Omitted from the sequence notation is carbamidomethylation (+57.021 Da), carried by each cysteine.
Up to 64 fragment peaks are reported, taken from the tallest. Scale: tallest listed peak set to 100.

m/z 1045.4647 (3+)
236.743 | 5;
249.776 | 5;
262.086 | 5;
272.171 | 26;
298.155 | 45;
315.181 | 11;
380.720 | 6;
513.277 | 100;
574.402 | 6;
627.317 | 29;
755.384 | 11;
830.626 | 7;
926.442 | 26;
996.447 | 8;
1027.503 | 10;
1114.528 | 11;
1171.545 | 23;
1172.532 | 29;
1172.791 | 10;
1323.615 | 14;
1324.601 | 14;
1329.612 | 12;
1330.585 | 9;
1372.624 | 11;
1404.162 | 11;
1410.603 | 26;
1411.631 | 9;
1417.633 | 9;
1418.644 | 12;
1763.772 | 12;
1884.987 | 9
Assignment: WKPGSSGPGSTGSWN[Deamidated]SGSSGTGSTGNQNPGSPR
Reliability: high, 90%
Elemental formula: C128H192N42O51 | Theoretical neutral mass: 3133.3722 Da | Explained intensity: 63% | From protein: Fibrinogen alpha chain (FGA, P02671)
Peaks accounted for: 272.171 = y2, 298.155 = b2-NH3, 315.181 = b2, 513.277 = y5, 627.317 = y6, 755.384 = y7, 926.442 = y9, 1114.528 = y11, 1171.545 = y12, 1329.612 = y14, 1372.624 = b14, 1410.603 = y31++

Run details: The sample under study is from Homo sapiens. Experimental condition: material: omental adipose tissue; method: label-free, Q Exactive. The technique used to fragment the peptides was HCD.